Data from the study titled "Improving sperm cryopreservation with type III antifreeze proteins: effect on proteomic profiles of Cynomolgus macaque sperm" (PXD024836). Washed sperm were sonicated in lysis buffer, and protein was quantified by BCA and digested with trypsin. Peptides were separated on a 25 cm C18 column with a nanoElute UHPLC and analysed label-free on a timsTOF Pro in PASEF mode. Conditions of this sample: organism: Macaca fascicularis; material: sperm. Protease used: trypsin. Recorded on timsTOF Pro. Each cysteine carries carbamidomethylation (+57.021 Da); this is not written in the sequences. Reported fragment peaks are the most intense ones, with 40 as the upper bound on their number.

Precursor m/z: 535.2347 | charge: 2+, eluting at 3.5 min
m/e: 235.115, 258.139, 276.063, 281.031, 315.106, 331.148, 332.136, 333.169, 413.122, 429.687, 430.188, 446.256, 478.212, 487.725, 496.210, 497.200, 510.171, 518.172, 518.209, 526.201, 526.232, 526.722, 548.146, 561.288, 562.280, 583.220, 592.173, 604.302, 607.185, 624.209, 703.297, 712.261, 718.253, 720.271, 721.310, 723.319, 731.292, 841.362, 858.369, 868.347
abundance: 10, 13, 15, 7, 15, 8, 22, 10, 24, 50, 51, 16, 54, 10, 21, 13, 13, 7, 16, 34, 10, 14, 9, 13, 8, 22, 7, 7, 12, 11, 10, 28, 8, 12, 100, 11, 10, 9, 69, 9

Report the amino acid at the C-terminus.
K, that is, lysine.

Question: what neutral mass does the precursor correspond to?
The m/z less the proton mass (1.00728), all multiplied by 2, is 1068.455 Da.

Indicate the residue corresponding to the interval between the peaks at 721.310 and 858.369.
The gap comes to 137.059. The residue that fits is histidine (H), residue mass 137.059.

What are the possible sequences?
* NPHCDLGEK [0.99]

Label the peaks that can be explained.
int. PH = 235.115, y2-H2O = 258.139, int. CD = 276.063, b3-H2O = 331.148, b3-NH3 = 332.136, y3 = 333.169, int. HCD = 413.122, y7^2+ = 429.687, y7^2+ 13C = 430.188, y4 = 446.256, y8^2+ = 478.212, int. PHCD = 510.171, int. HCDL = 526.201, precursor-H2O^2+ = 526.232, precursor-NH3^2+ = 526.722, y5 = 561.288, b5-NH3 = 607.185, b5 = 624.209, y6-H2O = 703.297, b6-NH3 = 720.271, y6 = 721.310, y7 = 858.369

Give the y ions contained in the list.
y3, y4, y5, y6, y7 and y8.